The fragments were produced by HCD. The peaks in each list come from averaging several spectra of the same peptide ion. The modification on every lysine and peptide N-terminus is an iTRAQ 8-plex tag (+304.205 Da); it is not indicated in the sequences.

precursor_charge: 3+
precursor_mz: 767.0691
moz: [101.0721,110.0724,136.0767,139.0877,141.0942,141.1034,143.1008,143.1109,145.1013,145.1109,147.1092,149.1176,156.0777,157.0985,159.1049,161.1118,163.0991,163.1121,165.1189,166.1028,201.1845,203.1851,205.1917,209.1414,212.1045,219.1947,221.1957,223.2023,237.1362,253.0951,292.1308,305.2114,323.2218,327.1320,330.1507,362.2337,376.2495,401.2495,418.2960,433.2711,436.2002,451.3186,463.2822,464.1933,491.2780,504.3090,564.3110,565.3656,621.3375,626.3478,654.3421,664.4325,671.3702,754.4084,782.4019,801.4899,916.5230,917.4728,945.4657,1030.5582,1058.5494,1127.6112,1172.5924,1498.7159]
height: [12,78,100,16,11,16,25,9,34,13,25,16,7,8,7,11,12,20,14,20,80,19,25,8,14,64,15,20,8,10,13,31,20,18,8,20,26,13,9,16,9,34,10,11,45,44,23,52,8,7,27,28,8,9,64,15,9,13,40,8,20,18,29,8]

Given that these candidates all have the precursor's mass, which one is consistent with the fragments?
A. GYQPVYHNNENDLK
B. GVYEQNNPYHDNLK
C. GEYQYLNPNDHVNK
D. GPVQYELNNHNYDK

C. Number of matched b and y ions: 2 for A, 2 for B, 18 for C and 2 for D.

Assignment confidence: 99%
Fragment assignments: {"Imm-Q": 101.07, "Imm-H": 110.07, "Imm-Y": 136.08, "int HV-CO": 209.14, "int NP": 212.10, "int HV": 237.14, "int DH": 253.10, "int YQ": 292.13, "intact tag": 305.21, "int PND": 327.13, "b1": 362.23, "y4(2+)": 401.25, "y1": 451.32, "a2": 463.28, "int PNDH": 464.19, "b2": 491.28, "y7(2+)": 564.31, "y2": 565.37, "y8(2+)": 621.34, "a3": 626.35, "b3": 654.34, "y3": 664.43, "a4": 754.41, "b4": 782.40, "y4": 801.49, "y5": 916.52, "a5": 917.47, "b5": 945.47, "y6": 1030.56, "b6": 1058.55, "y7": 1127.61, "b7": 1172.59, "b10": 1498.72}